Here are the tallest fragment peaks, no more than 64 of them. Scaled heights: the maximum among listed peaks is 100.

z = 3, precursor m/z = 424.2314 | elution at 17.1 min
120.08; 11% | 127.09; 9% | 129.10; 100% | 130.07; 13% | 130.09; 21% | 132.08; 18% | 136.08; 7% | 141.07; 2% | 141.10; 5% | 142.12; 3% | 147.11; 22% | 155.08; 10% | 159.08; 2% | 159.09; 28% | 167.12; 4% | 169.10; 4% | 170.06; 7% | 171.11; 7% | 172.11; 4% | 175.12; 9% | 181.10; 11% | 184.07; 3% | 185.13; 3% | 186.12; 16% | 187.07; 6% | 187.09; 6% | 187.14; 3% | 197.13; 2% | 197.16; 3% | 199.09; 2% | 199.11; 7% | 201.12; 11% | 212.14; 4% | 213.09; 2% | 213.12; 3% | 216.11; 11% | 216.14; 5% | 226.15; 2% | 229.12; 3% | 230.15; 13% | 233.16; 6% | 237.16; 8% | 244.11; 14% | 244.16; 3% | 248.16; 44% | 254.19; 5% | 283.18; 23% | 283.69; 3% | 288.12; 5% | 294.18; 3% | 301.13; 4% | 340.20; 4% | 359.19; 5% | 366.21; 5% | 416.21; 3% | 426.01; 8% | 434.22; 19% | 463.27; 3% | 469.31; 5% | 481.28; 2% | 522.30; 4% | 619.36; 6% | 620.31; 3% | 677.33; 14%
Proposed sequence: PGKPTIGWGETK [99%]
Modifications: none
Calculated mass: 1269.6717 Da
Precursor error: +0.5 ppm
Explained intensity: 54%
Cleavages seen: 8 of 11
Cleavage: one end was not made by the enzyme
Fragment matches:
120.08; 11% (unassigned) | 127.09; 9% (a2) | 129.10; 100% (y1-H2O) | 130.07; 13% (unassigned) | 130.09; 21% (y1-NH3) | 132.08; 18% (unassigned) | 136.08; 7% (unassigned) | 141.07; 2% (unassigned) | 141.10; 5% (unassigned) | 142.12; 3% (unassigned) | 147.11; 22% (y1) | 155.08; 10% (b2) | 159.08; 2% (unassigned) | 159.09; 28% (imm(W)) | 167.12; 4% (unassigned) | 169.10; 4% (unassigned) | 170.06; 7% (unassigned) | 171.11; 7% (unassigned) | 172.11; 4% (unassigned) | 175.12; 9% (unassigned) | 181.10; 11% (unassigned) | 184.07; 3% (unassigned) | 185.13; 3% (unassigned) | 186.12; 16% (unassigned) | 187.07; 6% (unassigned) | 187.09; 6% (unassigned) | 187.14; 3% (unassigned) | 197.13; 2% (unassigned) | 197.16; 3% (unassigned) | 199.09; 2% (unassigned) | 199.11; 7% (unassigned) | 201.12; 11% (unassigned) | 212.14; 4% (unassigned) | 213.09; 2% (unassigned) | 213.12; 3% (unassigned) | 216.11; 11% (unassigned) | 216.14; 5% (unassigned) | 226.15; 2% (unassigned) | 229.12; 3% (unassigned) | 230.15; 13% (y2-H2O) | 233.16; 6% (unassigned) | 237.16; 8% (unassigned) | 244.11; 14% (unassigned) | 244.16; 3% (unassigned) | 248.16; 44% (y2) | 254.19; 5% (unassigned) | 283.18; 23% (b3) | 283.69; 3% (unassigned) | 288.12; 5% (internal-GET) | 294.18; 3% (unassigned) | 301.13; 4% (internal-GWG) | 340.20; 4% (unassigned) | 359.19; 5% (y3-H2O) | 366.21; 5% (unassigned) | 416.21; 3% (y4-H2O) | 426.01; 8% (unassigned) | 434.22; 19% (y4) | 463.27; 3% (b5-H2O) | 469.31; 5% (unassigned) | 481.28; 2% (b5) | 522.30; 4% (unassigned) | 619.36; 6% (unassigned) | 620.31; 3% (y5) | 677.33; 14% (y6)

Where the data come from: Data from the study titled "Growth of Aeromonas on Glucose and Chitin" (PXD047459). Species listed for the study: Aeromonas bestiarum and Aeromonas rivuli. Two Aeromonas strains found in drinking water distribution systems were grown in biological triplicate shake flasks on M9 minimal medium with either glucose or amorphous chitin as the sole carbon (and, for chitin, nitrogen) source. Cell pellets and culture supernatants (secretome) were harvested at the growth plateau and analysed by label-free quantitative shotgun proteomics. The aim was to find the enzymes, transporters and pathways used to degrade and use chitin. Sample details: strain: DSM 13956; material: culture supernatant (secretome); medium: M9 minimal medium with amorphous chitin 0.5 g/L. The peptides result from digestion with trypsin. Fragmentation was carried out by HCD, with Q Exactive HF as the instrument.